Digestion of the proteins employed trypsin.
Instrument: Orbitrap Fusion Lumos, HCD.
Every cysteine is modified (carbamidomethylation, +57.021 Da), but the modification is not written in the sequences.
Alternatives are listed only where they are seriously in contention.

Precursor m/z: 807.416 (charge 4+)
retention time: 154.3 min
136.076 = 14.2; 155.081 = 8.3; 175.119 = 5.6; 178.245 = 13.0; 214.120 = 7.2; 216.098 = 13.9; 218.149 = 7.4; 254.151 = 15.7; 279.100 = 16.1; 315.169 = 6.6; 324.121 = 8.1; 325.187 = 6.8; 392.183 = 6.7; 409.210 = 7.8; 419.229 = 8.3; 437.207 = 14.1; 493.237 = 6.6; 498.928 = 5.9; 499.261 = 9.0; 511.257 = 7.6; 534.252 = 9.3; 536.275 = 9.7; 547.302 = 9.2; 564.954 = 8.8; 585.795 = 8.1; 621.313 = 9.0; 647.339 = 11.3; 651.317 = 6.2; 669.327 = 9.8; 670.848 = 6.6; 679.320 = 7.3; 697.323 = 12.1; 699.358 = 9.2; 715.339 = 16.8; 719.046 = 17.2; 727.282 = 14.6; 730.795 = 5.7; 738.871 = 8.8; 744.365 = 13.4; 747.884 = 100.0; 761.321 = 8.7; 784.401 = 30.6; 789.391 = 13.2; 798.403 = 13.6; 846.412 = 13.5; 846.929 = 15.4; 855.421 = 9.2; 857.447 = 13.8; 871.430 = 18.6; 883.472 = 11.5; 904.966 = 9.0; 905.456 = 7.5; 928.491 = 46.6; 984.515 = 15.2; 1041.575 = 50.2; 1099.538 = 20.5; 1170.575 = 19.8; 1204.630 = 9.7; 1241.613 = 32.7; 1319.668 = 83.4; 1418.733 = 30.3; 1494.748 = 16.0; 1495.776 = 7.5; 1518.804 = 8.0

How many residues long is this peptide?
Residue count: 31.

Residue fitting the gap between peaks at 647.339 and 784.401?
Gap: 137.062 | Match: histidine (H) | Residue mass: 137.059

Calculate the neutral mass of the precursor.
First m/z − 1.00728, then × 4: 3225.635 Da.

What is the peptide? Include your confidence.
[Gln->pyro-Glu]-QDPLVAHLALYDVVNTPGVAADLSHIDSNAK
Reliability: 99%

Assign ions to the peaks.
136.076 [Y immonium], 155.081 [PG internal], 214.120 [VN internal], 216.098 [NT internal], 218.149 [y(2)], 254.151 [PGV internal], 279.100 [YD internal], 315.169 [y(3)-NH3], 324.121 [b(3)], 325.187 [PGVA internal], 392.183 [LYD internal], 409.210 [a(4)], 419.229 [y(4)], 437.207 [b(4)], 498.928 [y(15)+++], 499.261 [y(15)+++ M+1], 511.257 [PGVAAD internal], 534.252 [y(5)], 536.275 [b(5)], 585.795 [y(11)++], 621.313 [y(12)++], 647.339 [y(6)], 670.848 [y(13)++], 699.358 [y(14)++], 738.871 [y(15)-H2O++], 744.365 [b(7)], 747.884 [y(15)++], 784.401 [y(7)], 789.391 [y(16)-H2O++], 798.403 [y(16)++], 846.412 [y(17)-H2O++], 846.929 [y(17)-NH3++], 855.421 [y(17)++], 857.447 [b(8)], 871.430 [y(8)], 904.966 [y(18)++], 928.491 [b(9)], 984.515 [y(9)], 1041.575 [b(10)], 1099.538 [y(10)], 1170.575 [y(11)], 1204.630 [b(11)], 1241.613 [y(12)], 1319.668 [b(12)], 1418.733 [b(13)], 1494.748 [y(15)]

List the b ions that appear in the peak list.
b3, b4, b5, b7, b8, b9, b10, b11, b12 and b13.

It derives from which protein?
Malate dehydrogenase, mitochondrial (mdh-2, O02640), residues 50 to 80.

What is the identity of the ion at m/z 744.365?
The peak at m/z 744.365 is b(7): the first 7 residues (QDPLVAH), charge 1+.